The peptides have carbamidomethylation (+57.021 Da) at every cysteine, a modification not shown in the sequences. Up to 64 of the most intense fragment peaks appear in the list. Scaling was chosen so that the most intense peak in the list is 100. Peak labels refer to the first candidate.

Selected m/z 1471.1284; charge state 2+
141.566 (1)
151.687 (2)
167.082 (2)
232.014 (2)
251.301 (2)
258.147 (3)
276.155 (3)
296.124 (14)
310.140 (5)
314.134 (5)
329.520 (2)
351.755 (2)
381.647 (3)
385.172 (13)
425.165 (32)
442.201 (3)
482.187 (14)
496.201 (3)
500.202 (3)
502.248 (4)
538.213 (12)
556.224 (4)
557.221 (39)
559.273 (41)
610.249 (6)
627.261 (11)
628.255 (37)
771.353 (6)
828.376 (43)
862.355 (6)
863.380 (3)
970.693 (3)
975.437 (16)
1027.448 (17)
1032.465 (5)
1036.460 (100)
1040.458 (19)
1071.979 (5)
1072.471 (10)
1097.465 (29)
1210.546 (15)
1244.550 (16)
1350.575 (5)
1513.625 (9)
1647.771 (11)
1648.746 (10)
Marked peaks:
276.155 y2
502.248 y4
559.273 y5
771.353 y7
828.376 y8
1040.458 y10
1097.465 y11
1210.546 y12
1647.771 y17
1036.460 y21 2+
1071.979 y22 2+
556.224 b5
627.261 b6
258.147 y2-H2O
1027.448 y21-H2O 2+
538.213 b5-H2O
296.124 internal EPS-H2O
310.140 internal PPD
314.134 internal EPS
385.172 internal PSEA
425.165 internal PPDD
482.187 internal PPDDG
496.201 internal PDGPE
557.221 internal PSEAGD
1072.471 y22 2+ isotope
Peptide candidates: {"[+42.0106]-AEPSEAGDAPPDDGPPGELGPDGPDGPEEK": "90%"}
Mods: acetylation on the N-terminus | Monoisotopic mass: 2940.2421 Da | Precursor mass error: +0.0 ppm | Matched intensity: 77% | Bond coverage: 13 of 29 | Protein match: U1 small nuclear ribonucleoprotein 70 kDa (SNRNP70, P08621) | Position in protein: 317-346 | Taxon: Homo sapiens | Measured neutral mass: 2940.242 Da | Residues the ladder does not order: A1-E5, G7-D8, P10-D13, G14-E18, P21-D22, P24-D25, P27-E28, E29-K30

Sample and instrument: The analysed material came from Homo sapiens. For these spectra the fragmentation method was HCD.